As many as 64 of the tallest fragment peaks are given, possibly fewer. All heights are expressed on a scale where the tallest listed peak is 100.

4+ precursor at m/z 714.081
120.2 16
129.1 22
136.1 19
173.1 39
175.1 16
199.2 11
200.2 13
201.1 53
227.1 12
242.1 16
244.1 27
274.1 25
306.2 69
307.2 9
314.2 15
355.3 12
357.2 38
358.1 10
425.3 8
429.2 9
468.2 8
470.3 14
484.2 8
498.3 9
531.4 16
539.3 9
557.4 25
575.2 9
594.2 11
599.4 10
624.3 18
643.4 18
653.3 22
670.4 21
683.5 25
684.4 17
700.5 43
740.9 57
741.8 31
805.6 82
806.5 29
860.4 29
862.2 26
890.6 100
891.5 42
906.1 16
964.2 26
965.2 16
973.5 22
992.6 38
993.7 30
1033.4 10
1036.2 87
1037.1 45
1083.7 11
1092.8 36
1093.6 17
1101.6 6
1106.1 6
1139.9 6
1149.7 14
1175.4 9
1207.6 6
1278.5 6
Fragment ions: {"175.1": "y1", "306.2": "y2", "653.3": "y5", "1033.4": "y8", "1207.6": "y10", "1278.5": "y11", "683.5": "y12++", "740.9": "y13++", "805.6": "y14++", "862.2": "y15++", "575.2": "y15+++", "890.6": "y16++", "594.2": "y16+++", "964.2": "y17++", "992.6": "y18++", "1036.2": "y19++", "1092.8": "y20++", "201.1": "b2", "314.2": "b3", "429.2": "b4", "557.4": "b5", "670.4": "b6", "1083.7": "y20-H2O++", "1139.9": "y21-H2O++", "539.3": "b5-H2O", "173.1": "a2", "120.2": "imm F"}
Best candidate: AELDQLLSGFGLEDSASSHKDMTDMR, probability 99%
Mods: none; Calculated mass: 2852.2957 Da; Species: Mus musculus; Order not shown by the fragments: A1-E2, H19-D21, M22-D24

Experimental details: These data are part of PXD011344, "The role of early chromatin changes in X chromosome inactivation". Taxonomy: Mus musculus. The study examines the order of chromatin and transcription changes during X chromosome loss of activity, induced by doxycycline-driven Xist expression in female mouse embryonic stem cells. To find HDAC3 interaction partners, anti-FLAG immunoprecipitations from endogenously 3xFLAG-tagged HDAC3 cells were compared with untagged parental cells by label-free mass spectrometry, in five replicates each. Experimental condition: strain: TX1072 female embryonic stem cell line or derived clone; material: embryonic stem cell nuclear extract; extract: anti-FLAG immunoprecipitation, on-bead digest. Digest: trypsin. Mass spectrometer: Orbitrap Fusion. Fragmentation method: HCD. Fragment masses are of low resolution, good to about 0.5 m/z.